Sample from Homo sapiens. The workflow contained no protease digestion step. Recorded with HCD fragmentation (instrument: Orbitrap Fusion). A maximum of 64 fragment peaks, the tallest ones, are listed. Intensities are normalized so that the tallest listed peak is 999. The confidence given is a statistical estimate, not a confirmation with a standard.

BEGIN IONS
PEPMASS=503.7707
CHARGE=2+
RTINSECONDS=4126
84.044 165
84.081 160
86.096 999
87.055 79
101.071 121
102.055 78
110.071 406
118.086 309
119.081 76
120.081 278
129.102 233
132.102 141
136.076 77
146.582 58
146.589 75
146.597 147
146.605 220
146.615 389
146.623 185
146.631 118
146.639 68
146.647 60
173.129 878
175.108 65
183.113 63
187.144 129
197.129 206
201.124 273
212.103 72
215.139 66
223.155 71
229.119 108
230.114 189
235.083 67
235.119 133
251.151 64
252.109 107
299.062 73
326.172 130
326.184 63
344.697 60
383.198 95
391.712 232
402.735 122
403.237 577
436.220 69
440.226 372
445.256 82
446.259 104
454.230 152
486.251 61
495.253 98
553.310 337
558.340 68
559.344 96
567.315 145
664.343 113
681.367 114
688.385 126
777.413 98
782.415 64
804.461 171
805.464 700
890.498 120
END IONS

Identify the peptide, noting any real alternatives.
[-17.0265]-QITQINHGL (secure, 99%)

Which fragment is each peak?
imm. L/I	86.096
imm. H	110.071
y4	440.226
y5	553.310
y7^2+	391.712
a2	197.129
a1	84.044
b4	454.230
b5	567.315
y1	132.102
b3	326.172
imm. Q	101.071
precursor-NH3^2+	495.253
y7-NH3^2+	383.198
imm. N	87.055
y4-NH3^2+	212.103
b4-H2O	436.220
y7	782.415
y3	326.184

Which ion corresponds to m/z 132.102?
Peak m/z 132.102 -> y1: the last residue (L), charge 1+.

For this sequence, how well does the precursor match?
The deviation from the calculated m/z of 503.7694 is +2.5 ppm.

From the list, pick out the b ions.
b3, b4 and b5.